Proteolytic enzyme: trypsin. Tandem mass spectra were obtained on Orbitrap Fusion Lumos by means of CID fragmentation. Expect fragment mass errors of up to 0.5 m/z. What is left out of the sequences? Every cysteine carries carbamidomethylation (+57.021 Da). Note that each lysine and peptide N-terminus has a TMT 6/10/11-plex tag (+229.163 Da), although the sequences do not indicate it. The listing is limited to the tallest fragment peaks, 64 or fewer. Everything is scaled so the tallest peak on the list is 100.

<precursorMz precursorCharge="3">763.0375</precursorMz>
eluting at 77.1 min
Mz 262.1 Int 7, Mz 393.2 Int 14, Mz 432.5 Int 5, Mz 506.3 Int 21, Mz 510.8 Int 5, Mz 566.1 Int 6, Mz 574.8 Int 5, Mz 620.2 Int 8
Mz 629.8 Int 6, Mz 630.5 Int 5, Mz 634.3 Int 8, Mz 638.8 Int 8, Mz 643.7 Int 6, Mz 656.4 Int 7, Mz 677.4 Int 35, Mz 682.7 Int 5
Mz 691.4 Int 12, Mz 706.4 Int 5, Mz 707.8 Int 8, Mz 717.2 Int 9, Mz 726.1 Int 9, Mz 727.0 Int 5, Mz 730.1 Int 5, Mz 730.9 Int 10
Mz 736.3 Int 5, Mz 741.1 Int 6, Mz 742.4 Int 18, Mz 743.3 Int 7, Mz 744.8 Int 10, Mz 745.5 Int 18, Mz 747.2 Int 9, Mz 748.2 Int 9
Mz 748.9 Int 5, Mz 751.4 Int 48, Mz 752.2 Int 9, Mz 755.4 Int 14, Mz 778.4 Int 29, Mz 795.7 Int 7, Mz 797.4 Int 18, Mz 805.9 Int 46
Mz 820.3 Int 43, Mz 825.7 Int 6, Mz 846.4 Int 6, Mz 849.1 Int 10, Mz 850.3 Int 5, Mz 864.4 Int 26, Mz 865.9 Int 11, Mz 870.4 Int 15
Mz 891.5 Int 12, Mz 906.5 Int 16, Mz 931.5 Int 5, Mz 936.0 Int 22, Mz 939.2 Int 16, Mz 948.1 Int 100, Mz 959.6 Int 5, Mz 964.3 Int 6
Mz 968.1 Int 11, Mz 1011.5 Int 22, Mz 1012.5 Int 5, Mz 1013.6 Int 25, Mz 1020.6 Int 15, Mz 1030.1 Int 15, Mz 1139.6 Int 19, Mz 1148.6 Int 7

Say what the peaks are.
y2 (262.1), y3 (393.2), y4 (506.3), y5 (620.2), y6 (677.4), y7 (778.4), y8 (906.5), y9 (1020.6), y9²⁺ (510.8), y10 (1148.6), y10²⁺ (574.8), y11²⁺ (638.8), b4 (717.2), b5 (864.4), b6 (1011.5), b7 (1139.6), b8²⁺ (634.3), b9²⁺ (691.4), b10²⁺ (755.4), b11²⁺ (805.9), b13²⁺ (891.5), b14²⁺ (948.1), b15²⁺ (1013.6), y11-H2O²⁺ (629.8), b5-H2O (846.4), b14-H2O²⁺ (939.2), b6 13C (1012.5)

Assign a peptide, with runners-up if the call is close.
QETEFFQQNQTGNIMSR 99%

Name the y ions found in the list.
y2, y3, y4, y5, y6, y7, y8, y9, y10 and y11.

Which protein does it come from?
Antigen peptide transporter 1 (TAP1, Q03518), residues 271 to 287.

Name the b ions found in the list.
b4, b5, b6, b7, b8, b9, b10, b11, b13, b14 and b15.

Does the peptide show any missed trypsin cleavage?
Missed sites: 0.